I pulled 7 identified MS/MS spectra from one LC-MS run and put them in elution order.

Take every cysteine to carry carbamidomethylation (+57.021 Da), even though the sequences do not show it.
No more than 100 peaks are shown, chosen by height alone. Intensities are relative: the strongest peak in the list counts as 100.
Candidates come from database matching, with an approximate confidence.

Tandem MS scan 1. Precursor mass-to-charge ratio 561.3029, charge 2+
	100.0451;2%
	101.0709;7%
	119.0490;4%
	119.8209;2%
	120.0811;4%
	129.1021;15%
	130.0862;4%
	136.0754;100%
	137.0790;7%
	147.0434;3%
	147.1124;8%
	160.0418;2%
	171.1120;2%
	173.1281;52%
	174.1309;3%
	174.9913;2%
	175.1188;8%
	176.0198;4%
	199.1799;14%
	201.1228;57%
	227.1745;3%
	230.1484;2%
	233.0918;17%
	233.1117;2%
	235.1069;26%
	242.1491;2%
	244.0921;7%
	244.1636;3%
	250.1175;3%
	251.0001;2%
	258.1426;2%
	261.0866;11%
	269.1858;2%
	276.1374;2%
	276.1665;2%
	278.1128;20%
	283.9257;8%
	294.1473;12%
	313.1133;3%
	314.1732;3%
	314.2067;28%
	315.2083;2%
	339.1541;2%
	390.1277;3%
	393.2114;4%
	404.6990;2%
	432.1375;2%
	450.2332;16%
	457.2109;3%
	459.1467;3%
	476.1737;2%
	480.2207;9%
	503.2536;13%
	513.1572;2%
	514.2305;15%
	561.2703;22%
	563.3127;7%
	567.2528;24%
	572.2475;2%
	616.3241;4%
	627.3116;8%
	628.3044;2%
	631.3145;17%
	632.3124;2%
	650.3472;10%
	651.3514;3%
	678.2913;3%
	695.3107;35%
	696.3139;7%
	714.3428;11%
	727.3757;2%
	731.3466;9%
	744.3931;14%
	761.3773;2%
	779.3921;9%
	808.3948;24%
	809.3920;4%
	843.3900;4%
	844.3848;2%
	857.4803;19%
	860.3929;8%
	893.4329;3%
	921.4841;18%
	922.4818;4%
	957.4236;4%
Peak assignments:
y1 +R 175.1188
y2 +T 276.1665
y4 +GM(+15.99) 480.2207
y5 +S 567.2528
y6 +Q 695.3107
y7 +L 808.3948
y7++ 404.6990
y8 +L 921.4841
b2 +TV 201.1228
b3 +L 314.2067
y5-CH4SO 503.2536
y6-CH4SO 631.3145
y6-NH3 678.2913
y6-H2O++ 339.1541
y7-CH4SO 744.3931
y8-CH4SO 857.4803
a2 173.1281
imm. Q 101.0709
a2 isotope 174.1309
b3 isotope 315.2083
y6-CH4SO isotope 632.3124
y6 isotope 696.3139
y7 isotope 809.3920
y8 isotope 922.4818
Top hit: TVLLQSGM(+15.99)TR [confident]
Molecular formula: C46H84N14O16S; Monoisotopic mass: 1120.5910 Da; Share of listed intensity explained: 43%; Backbone bonds with an ion: 7 of 9; Protein's organism: Dictyostelium discoideum
Further peaks fit a co-eluting peptide: YNESIGYM(+15.99)K (2+, m/z 560.75): y1 147.1124, b2 278.1128, y2 294.1473, y3 457.2109, y4 514.2305, y5 627.3116, y6 714.3428, y7 843.3900

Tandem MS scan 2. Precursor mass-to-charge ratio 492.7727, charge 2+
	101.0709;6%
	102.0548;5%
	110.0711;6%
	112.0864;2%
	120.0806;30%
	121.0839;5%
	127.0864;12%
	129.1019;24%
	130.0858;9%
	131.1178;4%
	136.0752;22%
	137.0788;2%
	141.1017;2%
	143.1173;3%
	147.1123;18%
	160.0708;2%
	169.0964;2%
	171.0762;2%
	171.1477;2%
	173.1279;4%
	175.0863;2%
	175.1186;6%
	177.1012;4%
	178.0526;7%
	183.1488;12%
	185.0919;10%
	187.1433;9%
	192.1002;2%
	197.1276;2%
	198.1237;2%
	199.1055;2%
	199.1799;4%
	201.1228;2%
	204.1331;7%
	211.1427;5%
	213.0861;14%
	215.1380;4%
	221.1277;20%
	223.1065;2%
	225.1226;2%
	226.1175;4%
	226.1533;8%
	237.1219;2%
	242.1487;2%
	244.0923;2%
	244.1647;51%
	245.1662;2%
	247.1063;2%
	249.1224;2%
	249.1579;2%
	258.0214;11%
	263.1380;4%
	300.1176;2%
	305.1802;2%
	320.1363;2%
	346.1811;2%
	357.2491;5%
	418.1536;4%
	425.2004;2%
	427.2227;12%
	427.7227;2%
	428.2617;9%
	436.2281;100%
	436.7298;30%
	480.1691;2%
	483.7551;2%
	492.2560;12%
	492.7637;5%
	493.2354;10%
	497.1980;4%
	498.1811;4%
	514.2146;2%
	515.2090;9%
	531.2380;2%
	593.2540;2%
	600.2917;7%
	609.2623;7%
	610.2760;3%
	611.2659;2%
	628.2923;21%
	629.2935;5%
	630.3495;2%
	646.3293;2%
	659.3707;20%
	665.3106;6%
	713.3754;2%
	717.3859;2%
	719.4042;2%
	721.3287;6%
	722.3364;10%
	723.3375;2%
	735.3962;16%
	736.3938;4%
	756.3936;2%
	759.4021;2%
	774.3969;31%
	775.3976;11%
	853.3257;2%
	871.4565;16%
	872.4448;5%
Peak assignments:
y1 +K 147.1123
y2 +P 244.1647
y3 +I 357.2491
y6 +STN 659.3707
y7 +D 774.3969
y8 +P 871.4565
y8++ 436.2281
b2 +LP 211.1427
b6 628.2923
y1-H2O 129.1019
y1-NH3 130.0858
y2-H2O 226.1533
y7-H2O 756.3936
y8-H2O++ 427.2227
b6-H2O 610.2760
b6-NH3 611.2659
a2 183.1488
PD-CO internal 185.0919
PD internal 213.0861
PDS internal 300.1176
DSTN internal 418.1536
PDSTN internal 515.2090
y2 isotope 245.1662
y8-H2O++ isotope 427.7227
y8++ isotope 436.7298
b6 isotope 629.2935
y7 isotope 775.3976
Top hit: LPDSTNIPK [confident]
Molecular formula: C43H73N11O15; Monoisotopic mass: 983.5288 Da; Share of listed intensity explained: 55%; Backbone bonds with an ion: 6 of 8; Protein's organism: Dictyostelium discoideum

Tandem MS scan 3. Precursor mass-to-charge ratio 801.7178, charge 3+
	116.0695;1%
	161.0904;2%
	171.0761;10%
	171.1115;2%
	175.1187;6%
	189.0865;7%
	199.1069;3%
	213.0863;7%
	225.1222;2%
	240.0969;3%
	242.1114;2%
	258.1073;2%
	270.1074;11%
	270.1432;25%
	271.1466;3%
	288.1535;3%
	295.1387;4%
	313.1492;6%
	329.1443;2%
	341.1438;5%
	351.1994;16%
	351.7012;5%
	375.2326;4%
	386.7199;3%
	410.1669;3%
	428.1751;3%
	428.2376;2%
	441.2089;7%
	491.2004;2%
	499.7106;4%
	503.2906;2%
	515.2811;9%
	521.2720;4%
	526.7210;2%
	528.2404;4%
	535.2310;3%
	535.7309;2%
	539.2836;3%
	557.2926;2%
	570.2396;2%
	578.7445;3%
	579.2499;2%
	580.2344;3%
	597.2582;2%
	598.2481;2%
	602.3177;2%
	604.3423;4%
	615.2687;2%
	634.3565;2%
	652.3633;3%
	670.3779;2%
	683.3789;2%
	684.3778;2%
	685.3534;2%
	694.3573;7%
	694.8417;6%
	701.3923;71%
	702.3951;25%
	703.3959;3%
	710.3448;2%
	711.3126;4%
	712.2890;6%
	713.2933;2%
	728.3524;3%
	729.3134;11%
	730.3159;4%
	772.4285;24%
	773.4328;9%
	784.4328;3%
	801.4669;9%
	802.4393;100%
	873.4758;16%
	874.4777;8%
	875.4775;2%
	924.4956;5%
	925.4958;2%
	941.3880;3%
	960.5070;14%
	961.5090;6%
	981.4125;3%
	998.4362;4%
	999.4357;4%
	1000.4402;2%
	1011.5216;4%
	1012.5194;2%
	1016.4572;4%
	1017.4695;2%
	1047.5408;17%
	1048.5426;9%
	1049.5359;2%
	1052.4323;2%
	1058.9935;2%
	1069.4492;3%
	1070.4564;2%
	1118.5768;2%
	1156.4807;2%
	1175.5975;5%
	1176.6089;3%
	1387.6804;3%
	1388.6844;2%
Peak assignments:
y1 +R 175.1187
y3 +SL 375.2326
y4 +Q 503.2906
y5 +T 604.3423
y6 +P 701.3923
y6++ 351.1994
y7 +A 772.4285
y7++ 386.7199
y8 +T 873.4758
y9 +S 960.5070
y10 +S 1047.5408
y11 +A 1118.5768
y12 +G 1175.5975
y14 +PD 1387.6804
b2 +ST 189.0865
b3 +V 288.1535
b7 728.3524
b10 +SSN 1016.4572
y6-H2O 683.3789
y8-H2O++ 428.2376
b2-H2O 171.0761
b3-H2O 270.1432
b7-H2O 710.3448
b10-H2O 998.4362
a2 161.0904
PT-CO internal 171.1115
PT internal 199.1069
PD internal 213.0863
PDG internal 270.1074
PTN-H2O internal 295.1387
PTN internal 313.1492
PDGA internal 341.1438
PDGAS internal 428.1751
PTNQ internal 441.2089
PTNQS internal 528.2404
PTNQSS internal 615.2687
b3-H2O isotope 271.1466
y6++ isotope 351.7012
y6 isotope 702.3951
y6 2nd isotope 703.3959
y7 isotope 773.4328
y8 isotope 874.4777
y8 2nd isotope 875.4775
y9 isotope 961.5090
b10-H2O isotope 999.4357
b10-H2O 2nd isotope 1000.4402
b10 isotope 1017.4695
y10 isotope 1048.5426
y12 isotope 1176.6089
y14 isotope 1388.6844
Top hit: STVPTNQSSNPDGASSTAPTQSLR [confident]
Molecular formula: C96H159N31O41; Monoisotopic mass: 2402.1310 Da; Share of listed intensity explained: 61%; Backbone bonds with an ion: 15 of 23; Protein's organism: Dictyostelium discoideum

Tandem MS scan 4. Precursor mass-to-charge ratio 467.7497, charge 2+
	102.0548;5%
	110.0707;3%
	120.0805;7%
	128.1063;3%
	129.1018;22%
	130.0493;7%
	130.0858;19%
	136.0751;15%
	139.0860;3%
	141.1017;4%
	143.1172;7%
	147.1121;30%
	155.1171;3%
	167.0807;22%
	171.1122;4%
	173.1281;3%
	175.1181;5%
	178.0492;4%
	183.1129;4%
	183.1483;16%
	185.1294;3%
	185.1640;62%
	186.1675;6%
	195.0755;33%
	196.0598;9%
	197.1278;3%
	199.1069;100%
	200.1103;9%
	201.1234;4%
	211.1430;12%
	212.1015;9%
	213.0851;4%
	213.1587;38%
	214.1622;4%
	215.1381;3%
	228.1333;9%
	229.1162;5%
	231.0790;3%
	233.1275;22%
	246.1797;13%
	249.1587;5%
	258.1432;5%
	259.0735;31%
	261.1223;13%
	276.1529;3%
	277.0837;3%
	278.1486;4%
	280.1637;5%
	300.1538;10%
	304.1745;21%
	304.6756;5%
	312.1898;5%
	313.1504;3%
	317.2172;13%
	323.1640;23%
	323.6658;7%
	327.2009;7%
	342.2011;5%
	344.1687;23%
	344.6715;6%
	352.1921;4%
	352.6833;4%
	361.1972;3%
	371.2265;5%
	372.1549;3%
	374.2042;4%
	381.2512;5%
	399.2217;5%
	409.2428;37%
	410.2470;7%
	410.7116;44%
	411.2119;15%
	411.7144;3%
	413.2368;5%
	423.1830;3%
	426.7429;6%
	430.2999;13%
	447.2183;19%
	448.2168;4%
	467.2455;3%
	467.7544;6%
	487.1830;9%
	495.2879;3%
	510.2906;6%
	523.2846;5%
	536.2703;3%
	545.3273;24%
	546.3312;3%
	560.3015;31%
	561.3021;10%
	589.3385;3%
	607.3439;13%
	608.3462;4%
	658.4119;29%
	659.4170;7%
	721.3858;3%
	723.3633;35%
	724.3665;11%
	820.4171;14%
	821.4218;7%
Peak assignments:
y1 +K 147.1121
y2 +V 246.1797
y3 +A 317.2172
y4 +L 430.2999
y5 +D 545.3273
y6 +I 658.4119
b2 +EM(+15.99) 277.0837
y1-H2O 129.1018
y1-NH3 130.0858
b2-CH4SO 213.0851
b2-H2O 259.0735
b3-H2O 372.1549
b4-H2O 487.1830
a1 102.0548
y5 isotope 546.3312
y6 isotope 659.4170
Top hit: EM(+15.99)IDLAVK [confident]
Molecular formula: C40H71N9O14S; Monoisotopic mass: 933.4841 Da; Share of listed intensity explained: 20%; Backbone bonds with an ion: 6 of 7; Protein's organism: Dictyostelium discoideum

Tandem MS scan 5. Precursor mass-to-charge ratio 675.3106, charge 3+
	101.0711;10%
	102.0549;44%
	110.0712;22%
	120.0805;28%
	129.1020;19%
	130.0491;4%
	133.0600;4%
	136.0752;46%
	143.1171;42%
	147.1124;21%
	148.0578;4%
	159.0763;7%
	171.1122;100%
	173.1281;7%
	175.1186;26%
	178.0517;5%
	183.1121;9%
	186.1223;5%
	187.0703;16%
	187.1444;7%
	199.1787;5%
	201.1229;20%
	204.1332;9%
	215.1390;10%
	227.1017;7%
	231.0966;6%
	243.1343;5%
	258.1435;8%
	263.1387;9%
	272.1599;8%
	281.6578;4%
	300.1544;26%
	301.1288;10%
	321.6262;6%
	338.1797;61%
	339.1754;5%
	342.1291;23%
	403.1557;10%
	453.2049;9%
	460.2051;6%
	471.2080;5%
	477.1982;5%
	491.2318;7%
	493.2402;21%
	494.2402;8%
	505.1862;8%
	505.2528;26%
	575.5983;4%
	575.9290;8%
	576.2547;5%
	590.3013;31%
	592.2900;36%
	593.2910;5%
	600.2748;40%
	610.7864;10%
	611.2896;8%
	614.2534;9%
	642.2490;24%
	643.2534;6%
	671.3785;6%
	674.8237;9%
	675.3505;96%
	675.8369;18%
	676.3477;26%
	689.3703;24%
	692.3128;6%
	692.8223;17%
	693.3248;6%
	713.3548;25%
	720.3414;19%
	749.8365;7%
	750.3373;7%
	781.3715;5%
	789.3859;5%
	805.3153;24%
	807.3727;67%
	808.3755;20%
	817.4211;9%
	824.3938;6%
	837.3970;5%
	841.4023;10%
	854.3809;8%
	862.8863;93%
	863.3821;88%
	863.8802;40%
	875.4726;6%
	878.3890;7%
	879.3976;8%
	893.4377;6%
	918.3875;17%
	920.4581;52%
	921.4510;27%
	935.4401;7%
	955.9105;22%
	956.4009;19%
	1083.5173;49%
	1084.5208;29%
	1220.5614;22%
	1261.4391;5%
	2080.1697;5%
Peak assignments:
y1 +R 175.1186
y4 +GCI 505.2528
y5 +S 592.2900
y6 +Q 720.3414
y7 +S 807.3727
y8 +L 920.4581
y9 +Y 1083.5173
y10++ +H 610.7864
y12++ +DY 749.8365
y14++ +PE 862.8863
y16++ +GE 955.9105
b2 +LG 171.1122
b3 +E 300.1544
b8++ 471.2080
y14-NH3++ 854.3809
y15-H2O++ 918.3875
b10-H2O++ 600.2748
a2 143.1171
a3 272.1599
GE-CO internal 159.0763
LS-CO internal 173.1281
LS-H2O internal 183.1121
GE internal 187.0703
LS internal 201.1229
EP internal 227.1017
YH internal 301.1288
PED internal 342.1291
PEDYH internal 642.2490
PEDYHY internal 805.3153
imm. Q 101.0711
imm. E 102.0549
imm. H 110.0712
imm. Y 136.0752
y5 isotope 593.2910
y10++ isotope 611.2896
PEDYH internal isotope 643.2534
y12++ isotope 750.3373
y7 isotope 808.3755
y14++ isotope 863.3821
y14++ 2nd isotope 863.8802
y9 isotope 1084.5208
Top hit: LGEPEDYHYLSQSGCIR [confident]
Molecular formula: C87H130N24O30S; Monoisotopic mass: 2022.9105 Da; Share of listed intensity explained: 60%; Backbone bonds with an ion: 12 of 16; Protein's organism: Dictyostelium discoideum

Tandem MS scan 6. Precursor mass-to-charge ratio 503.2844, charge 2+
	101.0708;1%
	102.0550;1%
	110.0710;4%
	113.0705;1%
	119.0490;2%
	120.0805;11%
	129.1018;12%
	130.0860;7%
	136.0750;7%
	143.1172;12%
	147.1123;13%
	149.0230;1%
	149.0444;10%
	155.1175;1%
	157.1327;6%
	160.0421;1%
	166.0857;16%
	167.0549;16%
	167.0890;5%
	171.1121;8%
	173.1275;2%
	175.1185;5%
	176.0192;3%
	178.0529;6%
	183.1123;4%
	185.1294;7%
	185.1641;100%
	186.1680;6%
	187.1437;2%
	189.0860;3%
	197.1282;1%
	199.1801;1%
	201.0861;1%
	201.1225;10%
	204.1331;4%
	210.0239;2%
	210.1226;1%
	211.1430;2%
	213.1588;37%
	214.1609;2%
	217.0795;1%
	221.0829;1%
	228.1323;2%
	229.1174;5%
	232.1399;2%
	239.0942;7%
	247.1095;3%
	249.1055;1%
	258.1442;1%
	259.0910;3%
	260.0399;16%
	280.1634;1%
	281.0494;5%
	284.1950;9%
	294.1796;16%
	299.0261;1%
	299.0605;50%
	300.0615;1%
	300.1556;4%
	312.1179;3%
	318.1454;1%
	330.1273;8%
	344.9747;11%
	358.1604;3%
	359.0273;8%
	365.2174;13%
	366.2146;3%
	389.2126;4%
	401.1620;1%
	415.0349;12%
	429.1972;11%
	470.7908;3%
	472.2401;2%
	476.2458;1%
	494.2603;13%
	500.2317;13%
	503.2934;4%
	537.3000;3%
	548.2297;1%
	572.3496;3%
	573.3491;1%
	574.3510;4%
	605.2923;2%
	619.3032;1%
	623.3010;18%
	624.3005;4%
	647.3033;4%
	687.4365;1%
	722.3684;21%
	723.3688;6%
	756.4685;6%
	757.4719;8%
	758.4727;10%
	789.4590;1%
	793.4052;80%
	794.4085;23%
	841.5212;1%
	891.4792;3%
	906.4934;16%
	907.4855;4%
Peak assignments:
y1 +K 147.1123
y2 +F 294.1796
y3 +A 365.2174
y4 +E 494.2603
y5 +E 623.3010
y6 +V 722.3684
y7 +A 793.4052
y8 +L 906.4934
b2 +VL 213.1588
b3 +A 284.1950
y1-H2O 129.1018
y1-NH3 130.0860
y4-H2O 476.2458
y5-H2O 605.2923
a2 185.1641
AV-CO internal 143.1172
LA-CO internal 157.1327
AV internal 171.1121
LA internal 185.1294
EA internal 201.0861
VE-CO internal 201.1225
VE internal 229.1174
EE internal 259.0910
AVE internal 300.1556
EEA-H2O internal 312.1179
EEA internal 330.1273
VEE internal 358.1604
AVEE internal 429.1972
imm. E 102.0550
imm. F 120.0805
a2 isotope 186.1680
b2 isotope 214.1609
y5 isotope 624.3005
y6 isotope 723.3688
y7 isotope 794.4085
Top hit: VLAVEEAFK [confident]
Molecular formula: C47H76N10O14; Monoisotopic mass: 1004.5542 Da; Share of listed intensity explained: 61%; Backbone bonds with an ion: 8 of 8; Protein's organism: Dictyostelium discoideum

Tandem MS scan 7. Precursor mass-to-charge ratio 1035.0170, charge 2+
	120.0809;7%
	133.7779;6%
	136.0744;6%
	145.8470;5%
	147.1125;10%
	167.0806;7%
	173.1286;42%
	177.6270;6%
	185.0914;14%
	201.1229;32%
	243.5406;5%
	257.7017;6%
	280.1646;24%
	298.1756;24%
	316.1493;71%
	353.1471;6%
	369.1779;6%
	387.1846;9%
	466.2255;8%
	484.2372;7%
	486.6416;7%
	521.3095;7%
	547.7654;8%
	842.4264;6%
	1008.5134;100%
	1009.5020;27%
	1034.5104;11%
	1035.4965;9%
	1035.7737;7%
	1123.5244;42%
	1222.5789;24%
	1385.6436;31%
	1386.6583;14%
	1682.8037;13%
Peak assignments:
y1 +K 147.1125
y4 +NFI 521.3095
y8 1008.5134
y9 +D 1123.5244
b2 +SI 201.1229
b3 +D 316.1493
b4 +A 387.1846
b5 +P 484.2372
b4-H2O 369.1779
b5-H2O 466.2255
a2 173.1286
PS-H2O internal 167.0806
PS internal 185.0914
PSI-H2O internal 280.1646
PSI internal 298.1756
imm. F 120.0809
imm. Y 136.0744
Top hit: SIDAPSIYVDPFENNFIK [probable]
Molecular formula: C96H141N21O30; Monoisotopic mass: 2068.0153 Da; Share of listed intensity explained: 68%; Backbone bonds with an ion: 8 of 17; Protein's organism: Dictyostelium discoideum

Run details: The study covers Dictyostelium discoideum and Salmonella enterica subsp. enterica serovar Typhimurium str. 14028S. Vacuole-enriched fractions run on NuPAGE 4-12% gel, each lane cut into 10 slices, reduced, alkylated, in-gel trypsin digestion, C18 desalting; nano-LC (EASY-nLC 1000, 15 cm C18, 30 min gradient) on Q Exactive Plus, DDA top-10 HCD. Sample conditions: fraction: gel slice 3. The proteins underwent trypsin digestion. How were the ions fragmented? By HCD.